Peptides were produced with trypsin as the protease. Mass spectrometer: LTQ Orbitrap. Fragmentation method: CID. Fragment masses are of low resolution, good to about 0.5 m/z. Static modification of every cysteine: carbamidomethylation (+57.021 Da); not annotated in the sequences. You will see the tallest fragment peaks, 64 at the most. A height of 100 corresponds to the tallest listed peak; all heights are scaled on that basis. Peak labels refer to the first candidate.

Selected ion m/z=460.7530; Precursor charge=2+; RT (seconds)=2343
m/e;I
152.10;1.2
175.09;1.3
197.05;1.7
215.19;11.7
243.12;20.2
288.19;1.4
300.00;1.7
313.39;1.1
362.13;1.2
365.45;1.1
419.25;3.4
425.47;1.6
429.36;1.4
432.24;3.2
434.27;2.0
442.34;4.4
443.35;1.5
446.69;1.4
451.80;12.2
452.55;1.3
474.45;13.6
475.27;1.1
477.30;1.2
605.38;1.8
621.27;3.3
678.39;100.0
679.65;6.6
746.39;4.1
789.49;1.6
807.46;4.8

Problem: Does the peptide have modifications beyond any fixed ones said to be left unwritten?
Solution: Negative.

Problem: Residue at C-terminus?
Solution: Arginine, written R.

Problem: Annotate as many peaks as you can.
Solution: y1 at 175.09 | a2 at 215.19 | b2 at 243.12 | y2 at 288.19 | a4 at 419.25 | precursor-H2O^2+ at 451.80 | y3 at 474.45 | y3 iso1 at 475.27 | y4 at 621.27 | y5 at 678.39 | b6 at 746.39 | y6 at 807.46

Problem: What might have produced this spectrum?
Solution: LEGFWIR
Certainty: confident
Next best: none

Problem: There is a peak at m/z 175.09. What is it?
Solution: m/z 175.09, ion y1, the last residue (R), charge 1+.